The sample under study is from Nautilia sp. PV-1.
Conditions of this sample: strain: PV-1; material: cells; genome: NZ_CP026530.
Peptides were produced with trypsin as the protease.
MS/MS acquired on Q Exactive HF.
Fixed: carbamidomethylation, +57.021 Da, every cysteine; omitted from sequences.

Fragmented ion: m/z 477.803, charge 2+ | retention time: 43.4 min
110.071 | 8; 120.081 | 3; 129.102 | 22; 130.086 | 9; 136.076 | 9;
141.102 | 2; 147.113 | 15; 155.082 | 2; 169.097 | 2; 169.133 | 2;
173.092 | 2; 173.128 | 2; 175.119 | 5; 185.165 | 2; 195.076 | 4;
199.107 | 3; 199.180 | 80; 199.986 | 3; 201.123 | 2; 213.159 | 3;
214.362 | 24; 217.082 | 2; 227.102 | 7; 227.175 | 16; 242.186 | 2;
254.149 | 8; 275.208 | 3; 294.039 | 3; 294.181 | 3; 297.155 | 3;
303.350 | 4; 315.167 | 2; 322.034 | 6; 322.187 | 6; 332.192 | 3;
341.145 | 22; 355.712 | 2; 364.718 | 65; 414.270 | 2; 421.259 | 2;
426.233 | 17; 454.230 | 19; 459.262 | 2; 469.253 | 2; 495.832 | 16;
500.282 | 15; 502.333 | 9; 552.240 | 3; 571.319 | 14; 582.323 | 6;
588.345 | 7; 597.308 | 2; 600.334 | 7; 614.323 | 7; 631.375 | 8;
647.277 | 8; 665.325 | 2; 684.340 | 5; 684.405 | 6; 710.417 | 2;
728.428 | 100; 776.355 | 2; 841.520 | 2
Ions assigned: 147.113 -> y1 +K; 275.208 -> y2 +K; 502.333 -> y4 +NI; 631.375 -> y5 +E; 728.428 -> y6 +P; 364.718 -> y6^2; 841.520 -> y7 +L; 421.259 -> y7^2; 227.175 -> b2 +IL; 129.102 -> y1-18; 130.086 -> y1-17; 710.417 -> y6-18; 355.712 -> y6-18^2; 199.180 -> a2; 199.107 -> int PE-28; 227.102 -> int PE; 242.186 -> int IK; 341.145 -> int PEN; 454.230 -> int LPEN; 582.323 -> int PENIK
Peptide call: ILPENIKK
Match confidence: 0.90
Mods: none | Formula: C44H79N11O12 | Monoisotopic mass: 953.5910 Da | Protein: DUF505 domain-containing protein (NAMH_1115, B9LA53) | Location: 561-568